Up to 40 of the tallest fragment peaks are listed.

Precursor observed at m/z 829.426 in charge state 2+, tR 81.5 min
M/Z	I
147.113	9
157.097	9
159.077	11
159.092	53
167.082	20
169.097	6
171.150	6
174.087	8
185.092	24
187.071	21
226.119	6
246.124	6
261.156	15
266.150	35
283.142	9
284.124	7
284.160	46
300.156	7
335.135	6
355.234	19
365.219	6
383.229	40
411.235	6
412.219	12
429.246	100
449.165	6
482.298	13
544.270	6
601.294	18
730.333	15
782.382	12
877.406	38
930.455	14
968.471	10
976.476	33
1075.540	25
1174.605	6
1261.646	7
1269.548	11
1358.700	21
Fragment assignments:
147.113 → y1
157.097 → internal PS-CO
159.077 → a2
167.082 → internal PS-H2O
169.097 → internal PA
185.092 → internal PS
187.071 → b2
261.156 → y2
266.150 → internal PSV-H2O
283.142 → internal PAN
284.124 → internal DPA
284.160 → internal PSV
300.156 → b3
383.229 → internal PSVV
411.235 → y4-H2O
412.219 → y4-NH3
429.246 → y4
449.165 → internal FEGD
482.298 → internal PSVVV
544.270 → y5
601.294 → y6
730.333 → y7
877.406 → y8
976.476 → y9
1075.540 → y10
1174.605 → y11
1261.646 → y12
1358.700 → y13
Top candidate: DAIPSVVVFEGDPANK
Conf.: 99%
Chemical formula: C74H116N18O25
Share of listed intensity explained: 78%
Measured neutral mass: 1656.837 Da
Cleavage: one end was not made by the enzyme
Order not shown by the fragments: D1-A2, P13-A14

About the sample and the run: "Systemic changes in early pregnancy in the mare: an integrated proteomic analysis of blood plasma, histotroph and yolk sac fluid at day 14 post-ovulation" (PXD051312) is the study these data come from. Source species: Equus caballus. Plasma lysed in Na2CO3 with inhibitors, sonicated, urea/thiourea denatured, reduced (DTT), alkylated (iodoacetamide), Lys-C/trypsin digested, lipids precipitated with formic acid, desalted; processed in batches of 12; LC-MS/MS on Orbitrap (Exactive Plus / Exploris 480). The peptides come from proteins digested with trypsin. Fragment ions were generated by HCD.